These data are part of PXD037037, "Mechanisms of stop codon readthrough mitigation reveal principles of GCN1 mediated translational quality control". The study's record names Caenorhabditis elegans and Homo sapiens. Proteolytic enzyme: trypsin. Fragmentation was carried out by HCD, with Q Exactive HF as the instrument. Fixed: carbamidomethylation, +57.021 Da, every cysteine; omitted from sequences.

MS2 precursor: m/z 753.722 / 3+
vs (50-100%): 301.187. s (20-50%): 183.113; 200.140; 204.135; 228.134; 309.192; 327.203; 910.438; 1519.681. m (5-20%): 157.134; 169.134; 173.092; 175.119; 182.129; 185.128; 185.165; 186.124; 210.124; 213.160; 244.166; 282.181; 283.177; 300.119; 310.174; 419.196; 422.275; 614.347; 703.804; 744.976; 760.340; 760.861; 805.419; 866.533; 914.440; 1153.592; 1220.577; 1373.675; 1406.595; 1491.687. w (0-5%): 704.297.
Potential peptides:
1. QVVIPSDFGYGDDGRAPAIPGK, probability 0.90
Mods: none | Chemical formula: C101H155N27O32 | Share of listed intensity explained: 69% | Bonds covered: 8 of 21 | Taxon: Caenorhabditis elegans
Peaks accounted for:
int. AI-CO 157.134
int. AI 185.128
int. VI-CO 185.165
y2-H2O 186.124
a2 200.140
y2 204.135
b2-H2O 210.124
int. VI 213.160
b2 228.134
int. PAI 282.181
y3-H2O 283.177
int. PSD 300.119
y3 301.187
b3-H2O 309.192
b3-NH3 310.174
b3 327.203
b4-H2O 422.275
y9 866.533
y18^2+ 910.438
b18-H2O^2+ 914.440
y12 1153.592
y14 1373.675